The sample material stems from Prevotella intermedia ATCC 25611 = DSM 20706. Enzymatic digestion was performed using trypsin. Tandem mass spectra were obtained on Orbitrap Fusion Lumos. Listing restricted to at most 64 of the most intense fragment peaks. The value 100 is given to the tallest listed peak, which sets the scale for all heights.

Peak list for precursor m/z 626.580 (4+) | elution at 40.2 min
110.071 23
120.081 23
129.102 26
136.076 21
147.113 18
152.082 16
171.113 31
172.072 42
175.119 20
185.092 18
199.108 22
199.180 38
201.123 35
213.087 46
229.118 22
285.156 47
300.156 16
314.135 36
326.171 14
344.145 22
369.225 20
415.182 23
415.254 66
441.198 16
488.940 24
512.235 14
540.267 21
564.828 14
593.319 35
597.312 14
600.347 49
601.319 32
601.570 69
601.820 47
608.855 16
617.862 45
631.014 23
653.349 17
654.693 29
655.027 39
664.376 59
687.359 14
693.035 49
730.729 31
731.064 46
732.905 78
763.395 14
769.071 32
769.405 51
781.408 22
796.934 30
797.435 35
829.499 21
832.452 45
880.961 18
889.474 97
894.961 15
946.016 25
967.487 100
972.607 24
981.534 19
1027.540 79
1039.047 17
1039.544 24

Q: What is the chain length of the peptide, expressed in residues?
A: It has 23 residues.

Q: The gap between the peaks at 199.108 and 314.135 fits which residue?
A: The residue matching the gap of 115.027 is aspartate (D), residue mass 115.027.

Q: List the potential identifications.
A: TPDLDAINAQHQAALDALNSRLR
Conf.: high, 99%

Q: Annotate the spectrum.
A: 110.071 Imm-H, 171.113 a2, 175.119 y1, 185.092 PD-CO internal, 199.108 b2, 201.123 DL-CO internal, 213.087 PD internal, 229.118 DL internal, 300.156 LDA internal, 314.135 b3, 326.171 PDL internal, 344.145 DLD internal, 415.182 DLDA internal, 415.254 y7++, 441.198 PDLD internal, 488.940 y13+++, 512.235 PDLDA internal, 564.828 y10++, 593.319 y16+++, 600.347 y11++, 601.319 y22++++, 601.570 y22++++ iso1, 601.820 y22++++ iso2, 631.014 y17+++, 654.693 y18+++, 655.027 y18+++ iso1, 664.376 y12++, 693.035 y19+++, 730.729 y20+++, 731.064 y20+++ iso1, 732.905 y13++, 769.071 y21+++, 769.405 y21+++ iso1, 796.934 y14++, 797.435 y14++ iso1, 829.499 y7, 832.452 y15++, 880.961 y16-NH3++, 889.474 y16++, 946.016 y17++, 981.534 y18++, 1039.047 y19++, 1039.544 y19++ iso1
Probable second peptide in the scan: NGIWQIYETK/2 at m/z 626.32, with 147.113 y1, 172.072 b2, 285.156 b3, 540.267 y4, 653.349 y5, 781.408 y6, 967.487 y7